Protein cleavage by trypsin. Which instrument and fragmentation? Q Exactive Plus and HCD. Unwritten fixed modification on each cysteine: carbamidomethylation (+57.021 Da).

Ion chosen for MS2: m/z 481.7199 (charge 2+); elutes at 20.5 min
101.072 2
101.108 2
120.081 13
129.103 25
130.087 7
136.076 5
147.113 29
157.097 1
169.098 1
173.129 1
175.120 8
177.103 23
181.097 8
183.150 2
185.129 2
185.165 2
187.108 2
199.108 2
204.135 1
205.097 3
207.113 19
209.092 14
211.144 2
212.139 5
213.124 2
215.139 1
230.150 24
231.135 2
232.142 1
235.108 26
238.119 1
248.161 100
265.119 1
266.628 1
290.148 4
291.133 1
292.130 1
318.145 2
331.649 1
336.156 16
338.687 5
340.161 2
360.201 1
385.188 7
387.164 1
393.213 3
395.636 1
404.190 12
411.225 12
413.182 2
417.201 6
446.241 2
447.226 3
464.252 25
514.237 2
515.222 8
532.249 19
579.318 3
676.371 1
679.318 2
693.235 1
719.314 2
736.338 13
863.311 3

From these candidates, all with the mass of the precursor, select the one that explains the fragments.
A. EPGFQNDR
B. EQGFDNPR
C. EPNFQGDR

The answer is EPGFQNDR, option A.

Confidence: 99%
Fragment ions: 101.072 [imm. Q]; 120.081 [imm. F]; 175.120 [y_1]; 199.108 [a_2]; 209.092 [b_2-H2O]; 266.628 [y_4 2+]; 290.148 [y_2]; 331.649 [y_5-NH3 2+]; 340.161 [y_5 2+]; 387.164 [y_3-NH3]; 404.190 [y_3]; 413.182 [b_4-H2O]; 417.201 [y_7 2+]; 514.237 [y_4-H2O]; 515.222 [y_4-NH3]; 532.249 [y_4]; 679.318 [y_5]; 719.314 [y_6-NH3]; 736.338 [y_6]